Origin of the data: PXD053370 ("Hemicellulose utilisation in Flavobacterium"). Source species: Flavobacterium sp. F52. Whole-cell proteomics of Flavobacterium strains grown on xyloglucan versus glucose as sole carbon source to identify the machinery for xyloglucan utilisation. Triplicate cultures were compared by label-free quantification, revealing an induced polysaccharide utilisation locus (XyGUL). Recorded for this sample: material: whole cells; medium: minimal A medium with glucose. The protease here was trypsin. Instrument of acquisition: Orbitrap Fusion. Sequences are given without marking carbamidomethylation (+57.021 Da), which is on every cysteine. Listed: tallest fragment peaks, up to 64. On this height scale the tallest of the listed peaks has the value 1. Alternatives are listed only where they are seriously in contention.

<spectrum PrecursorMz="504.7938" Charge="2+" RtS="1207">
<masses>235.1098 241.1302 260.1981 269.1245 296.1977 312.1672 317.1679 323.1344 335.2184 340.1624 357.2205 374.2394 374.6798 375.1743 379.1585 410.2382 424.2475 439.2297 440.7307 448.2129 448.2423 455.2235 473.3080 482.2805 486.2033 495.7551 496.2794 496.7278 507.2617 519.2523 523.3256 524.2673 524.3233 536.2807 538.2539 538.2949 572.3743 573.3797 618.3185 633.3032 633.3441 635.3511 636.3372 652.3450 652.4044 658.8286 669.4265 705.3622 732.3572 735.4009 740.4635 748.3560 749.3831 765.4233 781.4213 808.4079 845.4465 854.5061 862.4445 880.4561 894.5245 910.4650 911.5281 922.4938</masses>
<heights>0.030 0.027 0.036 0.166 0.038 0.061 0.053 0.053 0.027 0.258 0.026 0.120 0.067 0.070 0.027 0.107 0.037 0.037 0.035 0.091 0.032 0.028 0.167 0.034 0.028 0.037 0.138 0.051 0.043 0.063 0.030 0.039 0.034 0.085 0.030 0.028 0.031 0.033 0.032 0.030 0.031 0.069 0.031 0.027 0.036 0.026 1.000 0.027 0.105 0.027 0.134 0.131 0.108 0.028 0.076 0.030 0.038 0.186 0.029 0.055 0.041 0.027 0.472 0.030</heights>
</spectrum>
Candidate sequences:
1) PGNAPVVNIK (0.99)
Formula: C45H77N13O13 | Theoretical neutral mass: 1007.5764 Da | Precursor error: -3.3 ppm | Explained intensity: 70% | Neutral mass: 1007.573 Da | Order taken from the database: I9-K10
Labelled peaks: a(3) at 241.1302, y(2) at 260.1981, b(3) at 269.1245, PVV internal at 296.1977, a(4) at 312.1672, b(4)-NH3 at 323.1344, y(6) 2+ at 335.2184, b(4) at 340.1624, y(3) at 374.2394, PVVN internal at 410.2382, y(4) at 473.3080, prec-NH3 2+ at 496.2794, b(6)-NH3 at 519.2523, PVVNI internal at 523.3256, b(6) at 536.2807, y(5) at 572.3743, b(7)-NH3 at 618.3185, b(7) at 635.3511, y(6)-NH3 at 652.4044, y(6) at 669.4265, b(8)-NH3 at 732.3572, y(7) at 740.4635, b(8) at 749.3831, b(9)-NH3 at 845.4465, y(8) at 854.5061, y(9) at 911.5281